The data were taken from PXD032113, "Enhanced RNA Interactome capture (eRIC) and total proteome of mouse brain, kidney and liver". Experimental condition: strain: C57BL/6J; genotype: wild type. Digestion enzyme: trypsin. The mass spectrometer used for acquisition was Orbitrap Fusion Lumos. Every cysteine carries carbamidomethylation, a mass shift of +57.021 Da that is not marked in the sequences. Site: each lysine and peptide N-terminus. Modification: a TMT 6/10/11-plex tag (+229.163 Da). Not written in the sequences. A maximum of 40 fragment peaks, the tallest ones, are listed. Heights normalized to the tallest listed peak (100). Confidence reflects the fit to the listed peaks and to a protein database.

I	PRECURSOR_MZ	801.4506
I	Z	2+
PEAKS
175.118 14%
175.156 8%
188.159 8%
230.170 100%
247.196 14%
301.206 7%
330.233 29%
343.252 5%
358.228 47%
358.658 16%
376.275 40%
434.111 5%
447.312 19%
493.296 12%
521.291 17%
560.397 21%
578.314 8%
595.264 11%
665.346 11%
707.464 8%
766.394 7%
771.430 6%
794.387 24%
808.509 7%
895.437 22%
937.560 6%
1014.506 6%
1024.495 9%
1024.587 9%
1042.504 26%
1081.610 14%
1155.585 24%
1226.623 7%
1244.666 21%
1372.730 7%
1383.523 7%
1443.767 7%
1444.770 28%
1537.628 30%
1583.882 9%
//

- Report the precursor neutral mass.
  (m/z − 1.00728) × 2 = 1600.887 Da.

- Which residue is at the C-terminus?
  K (lysine).

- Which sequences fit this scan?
  QYGSETFLAK (prob. 0.99)

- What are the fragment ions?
  tag ion 230.170, b1 358.228, y1 376.275, a1 330.233, b7 1042.504, b5 794.387, b8 1155.585, b6 895.437, y9 1244.666, y3 560.397, y2 447.312, b2 521.291, y8 1081.610, a2 493.296, b4 665.346, y7 1024.587, b7-18 1024.495, b3 578.314, y4 707.464, a5 766.394, y5 808.509, b9 1226.623, y6 937.560, a7 1014.506